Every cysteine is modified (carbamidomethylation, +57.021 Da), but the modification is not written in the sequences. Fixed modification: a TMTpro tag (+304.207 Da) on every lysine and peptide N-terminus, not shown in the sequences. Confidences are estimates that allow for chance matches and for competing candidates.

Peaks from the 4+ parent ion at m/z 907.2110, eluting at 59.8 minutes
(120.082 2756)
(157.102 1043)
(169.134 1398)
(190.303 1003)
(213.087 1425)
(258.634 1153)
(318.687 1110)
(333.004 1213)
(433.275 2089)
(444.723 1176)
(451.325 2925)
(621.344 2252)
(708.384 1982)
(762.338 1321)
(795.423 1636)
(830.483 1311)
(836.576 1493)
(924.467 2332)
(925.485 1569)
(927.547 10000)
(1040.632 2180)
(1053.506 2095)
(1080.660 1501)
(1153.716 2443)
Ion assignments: y(7) 830.483 | y(8) 927.547 | y(9) 1040.632 | y(10) 1153.716 | b(1) 433.275 | b(4) 708.384 | b(5) 795.423 | b(6) 924.467 | b(7) 1053.506 | int PD 213.087 | immonium F 120.082
Best candidate: QTSSSEESDEMPVPDSESVFIIPGSVLLWR - 90%
Formula: C153[13C]7H250N36[15N]2O55S; Monoisotopic mass: 3624.7830 Da; Precursor mass error: +8.8 ppm; Protein: Oxysterol-binding protein-related protein 1 (Osbpl1a, Q91XL9); Taxon: Mus musculus; Observed mass: 3624.815 Da

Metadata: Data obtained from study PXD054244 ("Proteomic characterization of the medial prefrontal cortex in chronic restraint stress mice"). Source species: Mus musculus. Recorded for this sample: material: medial prefrontal cortex. Digested with trypsin. The instrument in this experiment was Orbitrap Fusion Lumos.